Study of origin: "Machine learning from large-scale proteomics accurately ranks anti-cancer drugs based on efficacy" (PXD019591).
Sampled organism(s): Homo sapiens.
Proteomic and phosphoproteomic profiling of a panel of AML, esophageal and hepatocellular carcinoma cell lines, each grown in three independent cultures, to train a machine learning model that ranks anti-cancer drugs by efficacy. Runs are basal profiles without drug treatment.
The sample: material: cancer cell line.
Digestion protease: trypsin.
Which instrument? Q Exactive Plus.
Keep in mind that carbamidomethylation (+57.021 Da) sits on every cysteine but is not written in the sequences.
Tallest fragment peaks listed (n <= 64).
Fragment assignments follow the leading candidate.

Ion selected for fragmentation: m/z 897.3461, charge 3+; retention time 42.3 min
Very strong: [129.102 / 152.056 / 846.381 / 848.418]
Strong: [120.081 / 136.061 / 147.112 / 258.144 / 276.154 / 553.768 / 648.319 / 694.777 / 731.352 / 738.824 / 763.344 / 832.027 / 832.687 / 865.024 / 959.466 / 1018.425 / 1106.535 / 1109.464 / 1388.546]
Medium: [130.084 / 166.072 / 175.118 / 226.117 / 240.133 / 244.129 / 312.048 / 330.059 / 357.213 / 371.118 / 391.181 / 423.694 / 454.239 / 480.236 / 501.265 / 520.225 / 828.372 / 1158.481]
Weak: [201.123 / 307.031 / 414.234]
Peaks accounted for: 120.08 (F immonium); 129.10 (y1-H2O); 130.08 (y1-NH3); 147.11 (y1); 226.12 (b2-H2O); 244.13 (b2); 258.14 (y2-H2O); 276.15 (y2); 357.21 (b3); 391.18 (y3); 414.23 (b4); 423.69 (b8++); 480.24 (y8-H3PO4++); 501.27 (b5); 520.23 (y4); 553.77 (y9-H3PO4++); 648.32 (y5); 694.78 (b14-H3PO4++); 731.35 (b7); 763.34 (y6); 828.37 (b8-H2O); 846.38 (b8); 959.47 (y8-H3PO4); 1018.43 (b10); 1106.54 (y9-H3PO4); 1158.48 (b12-H3PO4); 1388.55 (b14-H3PO4)
Best candidate: KDLGSTEDGDGT[+79.9663]DDFLT[+79.9663]DKEDEK
Posterior probability: 90%
Could also be: KDLGST[+79.9663]EDGDGTDDFLT[+79.9663]DKEDEK (5%)
Same sequence; the site is what is uncertain.
PTMs: phosphorylation on T12 and phosphorylation on T17
Formula: C103H162N26O54P2
Calculated monoisotopic mass: 2689.0205 Da
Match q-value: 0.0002
From protein: Surfeit locus protein 2 (SURF2, Q15527)
Organism: Homo sapiens
Measured neutral mass: 2689.016 Da